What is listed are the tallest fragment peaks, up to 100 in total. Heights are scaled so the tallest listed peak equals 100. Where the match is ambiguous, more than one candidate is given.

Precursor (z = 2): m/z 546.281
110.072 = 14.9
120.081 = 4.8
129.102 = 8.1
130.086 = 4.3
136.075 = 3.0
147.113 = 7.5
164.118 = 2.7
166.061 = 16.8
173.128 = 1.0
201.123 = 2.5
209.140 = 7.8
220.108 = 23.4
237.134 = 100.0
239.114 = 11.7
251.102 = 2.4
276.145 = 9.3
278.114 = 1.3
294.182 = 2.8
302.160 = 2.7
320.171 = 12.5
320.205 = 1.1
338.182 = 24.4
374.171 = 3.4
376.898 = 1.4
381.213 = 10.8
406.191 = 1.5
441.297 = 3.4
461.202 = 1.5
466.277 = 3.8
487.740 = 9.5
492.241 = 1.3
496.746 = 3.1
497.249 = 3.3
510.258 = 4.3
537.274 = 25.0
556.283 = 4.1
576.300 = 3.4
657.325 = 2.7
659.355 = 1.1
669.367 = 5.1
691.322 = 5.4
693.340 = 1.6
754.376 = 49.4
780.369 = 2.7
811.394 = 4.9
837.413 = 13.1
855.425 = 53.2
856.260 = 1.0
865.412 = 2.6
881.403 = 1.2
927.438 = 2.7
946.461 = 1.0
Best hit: VHTPFESFK (confidence 99%)
Mods: none | Elemental formula: C52H74N12O14 | Explained intensity: 78% | Bonds covered: 8 of 8 | Source protein: G2/M phase-specific E3 ubiquitin-protein ligase (G2E3, Q7L622) | Location: 552-560 | Taxon: Homo sapiens | Order not shown by the fragments: none
Explained peaks: 147.113 is y1 +K, 294.182 is y2 +F, 381.213 is y3 +S, 510.258 is y4 +E, 657.325 is y5 +F, 754.376 is y6 +P, 855.425 is y7 +T, 496.746 is y8^2+ +H, 237.134 is b2 +VH, 338.182 is b3 +T, 129.102 is y1-H2O, 130.086 is y1-NH3, 492.241 is y4-H2O, 837.413 is y7-H2O, 487.740 is y8-H2O^2+, 320.171 is b3-H2O, 693.340 is b6-H2O, 780.369 is b7-H2O, 927.438 is b8-H2O, 209.140 is a2, 537.274 is prec-H2O^2+, 239.114 is internal HT, 374.171 is internal PFE, 461.202 is internal PFES, 110.072 is immonium H, 120.081 is immonium F, 497.249 is y8^2+ iso1

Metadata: Source species: Homo sapiens. Protein digestion was performed with trypsin. Fragmentation = HCD.